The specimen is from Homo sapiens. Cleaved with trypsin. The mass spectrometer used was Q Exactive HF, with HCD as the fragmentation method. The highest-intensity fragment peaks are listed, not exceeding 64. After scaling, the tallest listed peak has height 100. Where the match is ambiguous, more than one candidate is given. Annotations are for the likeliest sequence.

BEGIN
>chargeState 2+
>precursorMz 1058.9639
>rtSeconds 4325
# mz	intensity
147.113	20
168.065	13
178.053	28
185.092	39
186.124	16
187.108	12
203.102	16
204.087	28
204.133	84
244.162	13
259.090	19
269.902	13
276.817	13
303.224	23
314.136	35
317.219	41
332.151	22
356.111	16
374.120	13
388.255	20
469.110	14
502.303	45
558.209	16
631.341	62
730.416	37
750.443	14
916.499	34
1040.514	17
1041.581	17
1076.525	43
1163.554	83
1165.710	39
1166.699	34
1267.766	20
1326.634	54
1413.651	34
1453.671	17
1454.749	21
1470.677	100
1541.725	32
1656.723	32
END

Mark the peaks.
147.113 y_1 | 204.133 y_2 | 317.219 y_3 | 388.255 y_4 | 502.303 y_5 | 631.341 y_6 | 730.416 y_7 | 916.499 y_8 | 1076.525 y_9 | 1163.554 y_10 | 1326.634 y_11 | 1413.651 y_12 | 1470.677 y_13 | 1541.725 y_14 | 1656.723 y_15 | 203.102 b_2 | 332.151 b_3 | 186.124 y_2-H2O | 187.108 y_2-NH3 | 1453.671 y_13-NH3 | 185.092 b_2-H2O | 314.136 b_3-H2O | 558.209 b_5-H2O | 356.111 internal-EED-H2O | 374.120 internal-EED

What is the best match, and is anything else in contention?
TTEEDAGSYSC[+57.0215]WVENAIGK [0.99]

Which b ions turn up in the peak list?
b2 and b3.